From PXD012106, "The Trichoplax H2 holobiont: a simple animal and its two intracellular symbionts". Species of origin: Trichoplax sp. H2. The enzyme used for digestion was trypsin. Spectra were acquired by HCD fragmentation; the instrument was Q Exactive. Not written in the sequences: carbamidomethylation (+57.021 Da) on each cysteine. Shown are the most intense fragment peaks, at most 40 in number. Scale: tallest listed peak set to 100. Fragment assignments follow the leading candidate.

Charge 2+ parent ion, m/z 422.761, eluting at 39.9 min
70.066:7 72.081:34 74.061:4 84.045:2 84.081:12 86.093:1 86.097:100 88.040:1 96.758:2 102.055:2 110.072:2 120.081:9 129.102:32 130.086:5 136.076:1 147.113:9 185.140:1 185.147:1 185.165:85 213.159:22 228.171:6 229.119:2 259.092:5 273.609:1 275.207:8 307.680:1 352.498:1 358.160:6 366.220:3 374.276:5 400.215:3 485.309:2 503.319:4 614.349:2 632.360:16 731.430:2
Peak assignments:
mz,ion
72.081,imm. V
84.045,imm. E-18
84.081,imm. K-17
86.097,imm. L/I
102.055,imm. E
129.102,y1-18
130.086,y1-17
147.113,y1
185.165,a2
213.159,b2
228.171,internal VK
229.119,internal VE
259.092,internal EE
275.207,y2
307.680,y5-18^2
358.160,internal VEE
366.220,y6^2
374.276,y3
485.309,y4-18
503.319,y4
614.349,y5-18
632.360,y5
731.430,y6
Peptide: LVEEVKK
Certainty: 90%
Close rivals: IVEEVKK, 10%
Chemical formula: C38H69N9O12; Theoretical neutral mass: 843.5066 Da; Cleavages seen: 6 of 6; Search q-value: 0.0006; Order not shown by the fragments: none